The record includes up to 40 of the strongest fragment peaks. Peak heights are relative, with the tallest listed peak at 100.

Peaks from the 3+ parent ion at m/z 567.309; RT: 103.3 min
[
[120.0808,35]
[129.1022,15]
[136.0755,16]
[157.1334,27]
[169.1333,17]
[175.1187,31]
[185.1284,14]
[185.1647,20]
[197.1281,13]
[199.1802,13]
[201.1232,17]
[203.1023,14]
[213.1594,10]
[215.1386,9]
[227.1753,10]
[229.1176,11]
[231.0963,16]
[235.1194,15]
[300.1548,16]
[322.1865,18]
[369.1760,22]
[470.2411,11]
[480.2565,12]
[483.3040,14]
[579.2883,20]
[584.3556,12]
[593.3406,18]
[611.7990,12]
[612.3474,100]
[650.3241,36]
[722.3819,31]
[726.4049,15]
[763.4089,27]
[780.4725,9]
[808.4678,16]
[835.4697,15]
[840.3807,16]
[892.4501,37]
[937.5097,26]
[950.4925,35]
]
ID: [+57.0215]-RVVAEPVELAQEFR, probability 0.65; alternatively other, probability 0.35
Observed mass: 1698.905 Da
Assignments: {"y1 +R": 175.1187, "y2 +F": 322.1865, "y4 +QE": 579.2883, "y5 +A": 650.3241, "y6 +L": 763.4089, "y7 +E": 892.4501, "b4": 483.3040, "b5 +E": 612.3474, "b7 +PV": 808.4678, "b8 +E": 937.5097, "a7": 780.4725, "internal LA-CO": 157.1334, "internal PV-CO": 169.1333, "internal LA": 185.1284, "internal PV": 197.1281, "internal VE-CO": 201.1232, "internal VE": 229.1176, "internal VAE": 300.1548, "F immonium": 120.0808}

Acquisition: Species: Mus musculus. Conditions of this sample: genotype: wild type. The sample was digested using trypsin. Acquired on Q Exactive Plus with HCD.